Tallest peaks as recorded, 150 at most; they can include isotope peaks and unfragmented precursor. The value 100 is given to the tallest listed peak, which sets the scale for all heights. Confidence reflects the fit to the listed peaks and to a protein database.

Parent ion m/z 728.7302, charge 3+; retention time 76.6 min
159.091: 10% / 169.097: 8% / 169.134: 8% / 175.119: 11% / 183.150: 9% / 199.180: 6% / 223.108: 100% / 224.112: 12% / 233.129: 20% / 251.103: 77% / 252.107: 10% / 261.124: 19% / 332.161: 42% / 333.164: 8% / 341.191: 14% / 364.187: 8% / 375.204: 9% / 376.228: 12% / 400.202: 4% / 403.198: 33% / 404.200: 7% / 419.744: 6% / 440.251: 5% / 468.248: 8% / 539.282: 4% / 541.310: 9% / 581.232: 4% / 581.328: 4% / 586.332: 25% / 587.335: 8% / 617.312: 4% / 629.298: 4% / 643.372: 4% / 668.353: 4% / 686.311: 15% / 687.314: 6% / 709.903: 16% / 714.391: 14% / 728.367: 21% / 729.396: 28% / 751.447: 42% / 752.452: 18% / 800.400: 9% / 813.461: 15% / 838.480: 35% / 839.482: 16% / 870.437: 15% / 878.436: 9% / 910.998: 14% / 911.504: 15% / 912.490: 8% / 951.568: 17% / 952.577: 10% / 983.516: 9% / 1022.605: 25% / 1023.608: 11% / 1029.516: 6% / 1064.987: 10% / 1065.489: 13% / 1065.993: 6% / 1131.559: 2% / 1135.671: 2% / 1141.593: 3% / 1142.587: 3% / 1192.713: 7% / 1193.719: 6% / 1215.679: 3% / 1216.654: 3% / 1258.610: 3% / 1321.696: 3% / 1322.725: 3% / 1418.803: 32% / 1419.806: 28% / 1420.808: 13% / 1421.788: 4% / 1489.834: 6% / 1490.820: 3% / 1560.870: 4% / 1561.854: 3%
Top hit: SYLPYAAPEGIALSPLSLHGK (near certain, 99%)
Share of listed intensity explained: 68% | Bonds covered: 13 of 20 | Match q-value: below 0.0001 | Source protein: BCL-6 corepressor (Bcor, Q8CGN4) | Organism: Mus musculus | Stretches of unproven order: S1-Y2, P4-Y5, P8-E9, P15-L16, S17-L18, H19-K21
Fragment assignments:
- int AP, 169.097
- a2, 223.108
- a2 isotope, 224.112
- int PY-CO, 233.129
- b2, 251.103
- b2 isotope, 252.107
- int PY, 261.124
- int PYA, 332.161
- int PYA isotope, 333.164
- y3, 341.191
- b3, 364.187
- y7++, 376.228
- int PYAA, 403.198
- int PYAA isotope, 404.200
- y8++, 419.744
- int PEGIA, 468.248
- y5, 541.310
- int PEGIAL, 581.328
- int PYAAPE, 629.298
- y14++, 709.903
- y7, 751.447
- y7 isotope, 752.452
- y8, 838.480
- y8 isotope, 839.482
- y18++, 910.998
- y18++ isotope, 911.504
- y9, 951.568
- y9 isotope, 952.577
- y10, 1022.605
- y10 isotope, 1023.608
- y11, 1135.671
- y12, 1192.713
- y12 isotope, 1193.719
- y14, 1418.803
- y14 isotope, 1419.806
- y14 2nd isotope, 1420.808
- y15, 1489.834
- y16, 1560.870

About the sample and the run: Sample: Mus musculus. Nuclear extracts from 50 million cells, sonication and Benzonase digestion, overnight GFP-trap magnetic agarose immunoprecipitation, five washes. Protease for the digest: trypsin. Recorded with HCD fragmentation (instrument: Q Exactive HF-X).